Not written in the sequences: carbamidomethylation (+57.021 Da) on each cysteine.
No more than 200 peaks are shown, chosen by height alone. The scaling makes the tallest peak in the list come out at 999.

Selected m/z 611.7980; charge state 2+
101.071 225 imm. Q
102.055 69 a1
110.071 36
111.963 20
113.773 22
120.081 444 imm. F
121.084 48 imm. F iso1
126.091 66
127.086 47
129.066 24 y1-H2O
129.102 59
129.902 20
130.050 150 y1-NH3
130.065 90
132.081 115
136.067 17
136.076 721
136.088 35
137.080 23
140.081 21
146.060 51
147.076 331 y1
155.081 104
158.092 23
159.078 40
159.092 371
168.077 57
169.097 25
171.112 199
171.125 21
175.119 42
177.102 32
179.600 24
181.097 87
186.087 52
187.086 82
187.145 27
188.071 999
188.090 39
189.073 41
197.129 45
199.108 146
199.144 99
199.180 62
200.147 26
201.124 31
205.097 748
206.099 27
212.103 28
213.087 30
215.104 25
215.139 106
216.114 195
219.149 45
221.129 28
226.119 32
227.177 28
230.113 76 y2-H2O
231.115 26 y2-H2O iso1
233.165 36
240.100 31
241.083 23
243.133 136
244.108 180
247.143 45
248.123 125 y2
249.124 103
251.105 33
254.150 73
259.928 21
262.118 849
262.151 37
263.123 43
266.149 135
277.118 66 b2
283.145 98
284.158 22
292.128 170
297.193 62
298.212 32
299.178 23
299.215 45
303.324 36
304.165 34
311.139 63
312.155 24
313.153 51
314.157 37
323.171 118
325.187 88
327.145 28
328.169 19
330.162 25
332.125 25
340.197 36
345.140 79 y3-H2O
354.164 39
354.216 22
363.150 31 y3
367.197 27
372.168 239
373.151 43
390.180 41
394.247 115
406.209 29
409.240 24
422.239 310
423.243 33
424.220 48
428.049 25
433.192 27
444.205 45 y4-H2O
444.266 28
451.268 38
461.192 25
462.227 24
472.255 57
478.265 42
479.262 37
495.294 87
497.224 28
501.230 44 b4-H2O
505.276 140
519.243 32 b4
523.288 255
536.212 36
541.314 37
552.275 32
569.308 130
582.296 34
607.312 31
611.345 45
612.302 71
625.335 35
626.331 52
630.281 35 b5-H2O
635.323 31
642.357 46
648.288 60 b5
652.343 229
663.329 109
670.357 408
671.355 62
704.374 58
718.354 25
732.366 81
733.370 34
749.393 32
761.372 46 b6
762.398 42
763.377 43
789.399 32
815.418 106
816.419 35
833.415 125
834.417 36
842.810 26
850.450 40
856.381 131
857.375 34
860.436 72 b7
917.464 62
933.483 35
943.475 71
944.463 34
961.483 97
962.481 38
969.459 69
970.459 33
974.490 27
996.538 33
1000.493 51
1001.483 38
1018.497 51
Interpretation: EFLEEIVDTQ (80%); alternatively FELEEIVDTQ (5%)

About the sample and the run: Proteins were proteolysed with trypsin. MS/MS fragmentation: HCD.